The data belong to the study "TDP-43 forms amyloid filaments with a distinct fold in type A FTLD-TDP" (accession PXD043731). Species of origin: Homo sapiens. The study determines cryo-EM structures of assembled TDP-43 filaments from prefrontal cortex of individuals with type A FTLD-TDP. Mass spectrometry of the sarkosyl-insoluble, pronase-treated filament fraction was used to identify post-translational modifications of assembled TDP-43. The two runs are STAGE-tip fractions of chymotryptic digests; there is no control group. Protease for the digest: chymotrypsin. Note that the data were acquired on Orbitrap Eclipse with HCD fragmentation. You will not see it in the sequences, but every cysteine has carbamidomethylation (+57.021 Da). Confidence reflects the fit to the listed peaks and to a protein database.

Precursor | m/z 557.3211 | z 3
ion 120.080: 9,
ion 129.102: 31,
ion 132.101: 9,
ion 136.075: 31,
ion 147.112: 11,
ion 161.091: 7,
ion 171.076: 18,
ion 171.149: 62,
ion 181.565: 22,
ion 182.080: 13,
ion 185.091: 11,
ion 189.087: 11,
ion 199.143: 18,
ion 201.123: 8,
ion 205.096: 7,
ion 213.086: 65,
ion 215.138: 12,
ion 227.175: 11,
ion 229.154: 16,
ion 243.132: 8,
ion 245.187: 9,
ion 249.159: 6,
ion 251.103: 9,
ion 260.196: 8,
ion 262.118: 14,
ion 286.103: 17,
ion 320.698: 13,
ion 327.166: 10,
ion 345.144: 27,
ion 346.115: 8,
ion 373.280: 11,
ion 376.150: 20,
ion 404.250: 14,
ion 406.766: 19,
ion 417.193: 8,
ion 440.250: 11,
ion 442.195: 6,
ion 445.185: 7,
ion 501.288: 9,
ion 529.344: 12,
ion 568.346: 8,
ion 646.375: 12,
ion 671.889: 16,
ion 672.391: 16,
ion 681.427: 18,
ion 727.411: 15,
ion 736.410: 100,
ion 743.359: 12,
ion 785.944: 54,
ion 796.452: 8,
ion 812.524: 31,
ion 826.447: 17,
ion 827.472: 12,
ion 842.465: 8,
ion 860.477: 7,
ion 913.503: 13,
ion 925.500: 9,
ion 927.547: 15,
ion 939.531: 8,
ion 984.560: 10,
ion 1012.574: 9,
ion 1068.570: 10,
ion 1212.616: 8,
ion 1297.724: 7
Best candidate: VVEQVRVVDLEGSLK
Probability: 99%
Monoisotopic mass: 1668.9410 Da; Intensity explained: 36%; Bond coverage: 8 of 14; Source protein: Leucine-rich repeat-containing protein 47 (LRRC47, Q8N1G4); Protein positions: 549-563; Species: Homo sapiens; Specificity: one end was not made by the enzyme
Fragment matches: [(129.10, "y1-H2O"), (147.11, "y1"), (171.15, "a2"), (199.14, "b2"), (260.20, "y2"), (404.25, "y4"), (646.38, "y6"), (671.89, "y12(2+)"), (672.39, "y12(2+) 13C"), (727.41, "y13-H2O(2+)"), (736.41, "y13(2+)"), (785.94, "y14(2+)"), (842.47, "y8-H2O"), (860.48, "y8")]